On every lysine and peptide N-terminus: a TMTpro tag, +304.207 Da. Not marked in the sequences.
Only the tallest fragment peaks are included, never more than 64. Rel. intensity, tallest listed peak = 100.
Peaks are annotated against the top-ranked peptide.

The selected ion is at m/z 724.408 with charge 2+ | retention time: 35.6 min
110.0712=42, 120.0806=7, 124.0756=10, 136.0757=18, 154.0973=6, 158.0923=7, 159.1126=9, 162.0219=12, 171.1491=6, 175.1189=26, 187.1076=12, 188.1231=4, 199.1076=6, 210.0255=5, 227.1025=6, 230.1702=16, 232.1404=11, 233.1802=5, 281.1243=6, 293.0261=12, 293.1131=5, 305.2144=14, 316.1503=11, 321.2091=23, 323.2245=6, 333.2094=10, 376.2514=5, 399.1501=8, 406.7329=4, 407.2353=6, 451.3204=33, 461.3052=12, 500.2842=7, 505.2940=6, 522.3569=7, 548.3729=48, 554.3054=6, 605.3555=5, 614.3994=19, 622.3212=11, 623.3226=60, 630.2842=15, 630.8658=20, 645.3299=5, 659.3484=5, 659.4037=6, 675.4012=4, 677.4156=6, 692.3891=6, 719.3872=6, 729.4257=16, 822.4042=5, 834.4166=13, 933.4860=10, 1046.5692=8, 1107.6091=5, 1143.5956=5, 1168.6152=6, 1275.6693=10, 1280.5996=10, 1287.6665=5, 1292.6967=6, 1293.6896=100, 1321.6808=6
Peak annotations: 158.0923 -> y1-NH3 | 175.1189 -> y1 | 305.2144 -> whole tag | 376.2514 -> b1 | 505.2940 -> b2 | 614.3994 -> y5 | 719.3872 -> b4 | 729.4257 -> y6 | 834.4166 -> b5 | 933.4860 -> b6 | 1046.5692 -> b7
Putative peptide: AEVDDVIQVR
Reliability: 90%
Other contenders: nothing close
Modifications: only the fixed ones
Theoretical neutral mass: 1446.8003 Da
Intensity explained: 16%
Cleavages seen: 7 of 9
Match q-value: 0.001
Protein: Coagulation factor V (F5, O88783)
Protein's organism: Mus musculus
Stretches of unproven order: V3-D4, Q8-V9

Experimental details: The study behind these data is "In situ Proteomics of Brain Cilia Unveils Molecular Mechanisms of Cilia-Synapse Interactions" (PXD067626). Derived from Mus musculus. The sample: extract: streptavidin-enriched biotinylated proteins; fraction: fraction 2. The peptides result from digestion with trypsin. Fragmentation by HCD.